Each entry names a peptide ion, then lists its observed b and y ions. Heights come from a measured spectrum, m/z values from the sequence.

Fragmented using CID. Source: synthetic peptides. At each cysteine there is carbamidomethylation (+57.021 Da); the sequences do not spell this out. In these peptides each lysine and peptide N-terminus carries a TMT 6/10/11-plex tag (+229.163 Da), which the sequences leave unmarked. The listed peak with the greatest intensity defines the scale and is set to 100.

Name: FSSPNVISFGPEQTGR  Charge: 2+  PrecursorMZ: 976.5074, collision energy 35
-----
333.188 2 <y3>
377.239 26 <b1>
446.220 5 <y8²⁺>
461.247 18 <y4>
464.271 31 <b2>
551.303 52 <b3>
590.289 1 <y5>
648.355 1 <b4>
652.833 1 <y12²⁺>
687.342 16 <y6>
701.360 1 <y13²⁺>
744.363 50 <y7>
762.398 44 <b5>
861.467 100 <b6>
891.432 28 <y8>
978.464 4 <y9>
1061.583 27 <b8>
1091.548 61 <y10>
1190.616 37 <y11>
1208.651 16 <b9>
1265.673 18 <b10>
1304.659 9 <y12>
1401.712 99 <y13>
1488.744 29 <y14>
1491.768 13 <b12>
1575.776 46 <y15>
1619.827 4 <b13>
1720.874 1 <b14>
1777.896 7 <b15>
-----

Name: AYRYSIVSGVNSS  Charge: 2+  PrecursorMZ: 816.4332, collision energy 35
-----
301.207 7 <b1>
307.125 1 <y3>
463.215 2 <y5>
464.271 5 <b2>
492.279 4 <b6²⁺>
541.813 14 <b7²⁺>
550.247 4 <y6>
584.801 2 <y11²⁺>
585.329 8 <b8²⁺>
613.840 30 <b9²⁺>
620.372 7 <b3>
649.315 18 <y7>
663.374 44 <b10²⁺>
666.333 1 <y12²⁺>
720.396 100 <b11²⁺>
762.399 4 <y8>
763.912 79 <b12²⁺>
870.467 3 <b5>
983.551 10 <b6>
1012.495 1 <y10>
1082.620 21 <b7>
1168.596 3 <y11>
1169.652 6 <b8>
1226.673 6 <b9>
1325.741 13 <b10>
1331.659 4 <y12>
1439.784 3 <b11>
-----

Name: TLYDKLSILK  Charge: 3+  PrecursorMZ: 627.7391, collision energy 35
-----
331.218 5 <b1>
376.276 12 <y1>
444.302 6 <b2>
489.360 17 <y2>
540.329 17 <b5²⁺>
580.413 100 <y6²⁺>
596.871 24 <b6²⁺>
602.444 10 <y3>
607.365 3 <b3>
637.926 4 <y7²⁺>
640.387 18 <b7²⁺>
689.476 15 <y4>
696.929 18 <b8²⁺>
719.458 12 <y8²⁺>
722.392 54 <b4>
753.471 15 <b9²⁺>
776.000 15 <y9²⁺>
802.560 5 <y5>
-----